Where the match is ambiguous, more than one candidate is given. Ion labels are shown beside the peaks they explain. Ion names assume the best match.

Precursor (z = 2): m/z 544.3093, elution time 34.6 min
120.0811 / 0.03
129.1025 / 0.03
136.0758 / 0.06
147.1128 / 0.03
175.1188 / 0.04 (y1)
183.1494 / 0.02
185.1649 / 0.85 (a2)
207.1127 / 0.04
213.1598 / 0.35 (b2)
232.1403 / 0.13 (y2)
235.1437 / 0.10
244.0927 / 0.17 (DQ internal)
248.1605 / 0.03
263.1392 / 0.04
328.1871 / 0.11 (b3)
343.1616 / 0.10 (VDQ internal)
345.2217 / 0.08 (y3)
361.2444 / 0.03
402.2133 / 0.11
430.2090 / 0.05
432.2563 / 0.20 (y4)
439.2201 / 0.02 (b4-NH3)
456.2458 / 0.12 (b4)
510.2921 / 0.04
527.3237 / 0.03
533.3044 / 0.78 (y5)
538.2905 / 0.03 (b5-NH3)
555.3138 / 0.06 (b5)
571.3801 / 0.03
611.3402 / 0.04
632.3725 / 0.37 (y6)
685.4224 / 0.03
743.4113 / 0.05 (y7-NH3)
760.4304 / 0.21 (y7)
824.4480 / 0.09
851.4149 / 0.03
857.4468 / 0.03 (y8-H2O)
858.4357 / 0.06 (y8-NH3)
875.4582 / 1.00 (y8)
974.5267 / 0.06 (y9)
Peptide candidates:
* LVDQVTSIGR (99%)
Modifications: none | Chemical formula: C46H82N14O16 | Precursor error: +0.7 ppm | Matched intensity: 85% | Bond coverage: 9 of 9 | From protein: Hydroperoxide isomerase ALOXE3 (ALOXE3, Q9BYJ1) | Protein's organism: Homo sapiens | Measured neutral mass: 1086.604 Da | Order taken from the database: none

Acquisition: Sample species: Homo sapiens. The experiment used HCD for fragmentation.